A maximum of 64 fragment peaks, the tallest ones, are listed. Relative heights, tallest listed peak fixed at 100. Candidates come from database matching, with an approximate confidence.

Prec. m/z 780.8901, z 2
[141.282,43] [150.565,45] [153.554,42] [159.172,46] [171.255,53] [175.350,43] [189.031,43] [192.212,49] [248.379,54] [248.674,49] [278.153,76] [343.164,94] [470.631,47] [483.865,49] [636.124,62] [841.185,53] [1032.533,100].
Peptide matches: {"INDWLQALEAEMK": "strong"}
Modifications: none
Elemental formula: C69H109N17O22S
Calculated monoisotopic mass: 1559.7654 Da
Mass error: +0.2 ppm
Share of listed intensity explained: 28%
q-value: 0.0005
From protein: Dynein heavy chain, cytoplasmic (dhc-1, Q19020)
Residues: 1664-1676
Protein's organism: Caenorhabditis elegans
Observed mass: 1559.766 Da
Peak labels:
ion	m/z
y2	278.153
y9	1032.533
b3	343.164

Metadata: The sample was prepared from Caenorhabditis elegans. Experimental condition: material: whole worm lysate, RNA bait pulldown; time: gravid adult; medium: NGM plates with E. coli HB101. enzyme=trypsin. Recorded on Q Exactive. Fragment m/z values are singly charged equivalents where a charge could be assigned, and as recorded otherwise.